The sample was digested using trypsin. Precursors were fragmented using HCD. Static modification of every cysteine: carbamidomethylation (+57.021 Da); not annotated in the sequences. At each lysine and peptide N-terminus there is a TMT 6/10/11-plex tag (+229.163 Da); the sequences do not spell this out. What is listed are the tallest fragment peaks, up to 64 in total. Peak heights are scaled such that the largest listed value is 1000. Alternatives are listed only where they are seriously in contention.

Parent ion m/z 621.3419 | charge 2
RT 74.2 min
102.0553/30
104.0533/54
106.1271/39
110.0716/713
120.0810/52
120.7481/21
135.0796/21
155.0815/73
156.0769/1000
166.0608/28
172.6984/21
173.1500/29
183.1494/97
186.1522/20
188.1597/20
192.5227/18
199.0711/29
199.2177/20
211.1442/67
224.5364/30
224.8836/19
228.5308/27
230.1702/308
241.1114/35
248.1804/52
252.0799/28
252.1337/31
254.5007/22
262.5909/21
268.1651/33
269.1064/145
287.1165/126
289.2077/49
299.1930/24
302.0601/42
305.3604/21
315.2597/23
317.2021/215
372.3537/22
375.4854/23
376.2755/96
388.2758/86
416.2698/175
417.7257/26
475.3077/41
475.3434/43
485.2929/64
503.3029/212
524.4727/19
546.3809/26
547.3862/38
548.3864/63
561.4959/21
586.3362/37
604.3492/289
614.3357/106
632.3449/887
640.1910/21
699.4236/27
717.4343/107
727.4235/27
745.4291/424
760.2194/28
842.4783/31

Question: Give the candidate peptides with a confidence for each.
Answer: SVSELPIMH
Confidence: confident, 99%

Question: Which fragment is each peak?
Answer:
y1	156.0769
b4	632.3449
immonium H	110.0716
b5	745.4291
whole tag	230.1702
a4	604.3492
b1	317.2021
b3	503.3029
b2	416.2698
y2-H2O	269.1064
y2	287.1165
a5	717.4343
b4-H2O	614.3357
int LP-CO	183.1494
a2	388.2758
int LP	211.1442
b3-H2O	485.2929
immonium M	104.0533
a1	289.2077
a3	475.3077
b6	842.4783
immonium E	102.0553
b5-H2O	727.4235

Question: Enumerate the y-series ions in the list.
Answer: y1 and y2.

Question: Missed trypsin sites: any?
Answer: The peptide contains none.

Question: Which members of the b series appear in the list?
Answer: b1, b2, b3, b4, b5 and b6.

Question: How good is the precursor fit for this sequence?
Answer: The theoretical m/z is 621.3417, which gives an error of +0.3 ppm.